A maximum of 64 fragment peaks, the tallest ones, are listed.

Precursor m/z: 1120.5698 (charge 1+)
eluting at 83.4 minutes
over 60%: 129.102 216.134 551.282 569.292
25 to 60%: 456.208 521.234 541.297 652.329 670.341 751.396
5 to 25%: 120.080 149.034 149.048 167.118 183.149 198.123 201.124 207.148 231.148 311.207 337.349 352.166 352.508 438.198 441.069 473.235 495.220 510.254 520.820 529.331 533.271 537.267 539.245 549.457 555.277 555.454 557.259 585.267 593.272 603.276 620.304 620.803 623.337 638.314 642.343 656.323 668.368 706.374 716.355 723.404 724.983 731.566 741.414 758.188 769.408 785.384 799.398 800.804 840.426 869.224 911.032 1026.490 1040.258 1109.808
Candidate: [Gln->pyro-Glu]-QESKITVFW [high, 98%]
Modifications: cyclisation to pyroglutamate on the N-terminus
Precursor mass error: +2.2 ppm
Matched intensity: 43%
Peak annotations: y(2) = 352.166, b(4) = 456.208, b(5) = 569.292, b(6) = 670.341, b(7) = 769.408, b(4)-H2O = 438.198, b(5)-H2O = 551.282, b(6)-H2O = 652.329, b(7)-H2O = 751.396, a(5) = 541.297, a(6) = 642.343, a(7) = 741.414, immonium F = 120.080

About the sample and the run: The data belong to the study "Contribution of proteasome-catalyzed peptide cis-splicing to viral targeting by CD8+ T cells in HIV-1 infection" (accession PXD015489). The sample comes from Homo sapiens. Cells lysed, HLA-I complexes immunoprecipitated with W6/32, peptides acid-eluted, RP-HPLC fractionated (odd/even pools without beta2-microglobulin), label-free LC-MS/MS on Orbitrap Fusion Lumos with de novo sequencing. No enzymatic digestion preceded the measurement of these peptides. Source instrument: Orbitrap Fusion Lumos.